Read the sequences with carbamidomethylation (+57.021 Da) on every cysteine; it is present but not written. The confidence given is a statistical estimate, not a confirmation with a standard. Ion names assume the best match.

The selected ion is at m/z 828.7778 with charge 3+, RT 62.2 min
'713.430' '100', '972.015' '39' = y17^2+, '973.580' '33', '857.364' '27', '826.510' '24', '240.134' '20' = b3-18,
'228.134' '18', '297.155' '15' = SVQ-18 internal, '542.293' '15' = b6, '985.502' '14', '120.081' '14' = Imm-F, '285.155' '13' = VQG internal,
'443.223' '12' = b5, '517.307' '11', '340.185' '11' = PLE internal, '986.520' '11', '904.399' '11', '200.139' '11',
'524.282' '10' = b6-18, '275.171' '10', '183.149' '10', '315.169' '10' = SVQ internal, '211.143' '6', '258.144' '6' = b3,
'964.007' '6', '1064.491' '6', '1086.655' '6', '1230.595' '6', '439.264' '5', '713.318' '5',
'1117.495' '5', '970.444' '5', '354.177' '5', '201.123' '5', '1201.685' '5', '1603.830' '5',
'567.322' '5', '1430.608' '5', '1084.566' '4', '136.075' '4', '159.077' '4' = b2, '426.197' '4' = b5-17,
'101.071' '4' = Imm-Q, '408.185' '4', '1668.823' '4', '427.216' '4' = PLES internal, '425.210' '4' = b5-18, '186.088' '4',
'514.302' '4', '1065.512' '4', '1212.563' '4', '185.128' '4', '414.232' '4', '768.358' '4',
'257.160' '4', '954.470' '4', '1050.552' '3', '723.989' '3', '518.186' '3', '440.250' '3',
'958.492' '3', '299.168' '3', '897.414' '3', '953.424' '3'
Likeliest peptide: ASVQGVPLESSN(deam)NDIFLPVKQKI (prob. 0.20); alternatively ASVQGVPLESSNN(deam)DIFLPVKQKI (prob. 0.20); alternatively ASVQGVPLESSNNDIFLPVKQ(deam)KI (prob. 0.15); alternatively another sequence or form (prob. 0.45)
These differ only in where the modification sits.

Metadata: Organism: Homo sapiens. Peptide fragmentation: HCD.